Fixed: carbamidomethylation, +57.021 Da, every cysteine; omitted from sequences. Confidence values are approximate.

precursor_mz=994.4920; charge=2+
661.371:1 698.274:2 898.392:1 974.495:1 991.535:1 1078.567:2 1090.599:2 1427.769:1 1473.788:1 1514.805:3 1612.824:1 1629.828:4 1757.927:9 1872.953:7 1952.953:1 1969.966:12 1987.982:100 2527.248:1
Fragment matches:
  661.37 y5
  1090.60 y9
  1427.77 y12 +HSL
  1514.81 y13 +S
  1629.83 y14 +D
  1757.93 y15 +K
  1872.95 y16 +N[Deamidated]
  698.27 b6
  898.39 b8 +SL
  1987.98 precursor
Candidates, best first: {"N[Deamidated]N[Deamidated]KDSHSLTTNIMEILR": 0.99}
Modified residues: deamidation on N1 and deamidation on N2
Calculated monoisotopic mass: 1986.9681 Da
Error: +0.7 ppm
Bond coverage: 8 of 16
Species: Homo sapiens

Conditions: Taxon: Homo sapiens. Digested with trypsin. Instrument | timsTOF Pro. Where isotope peaks gave a fragment's charge, it was converted to its singly charged m/z.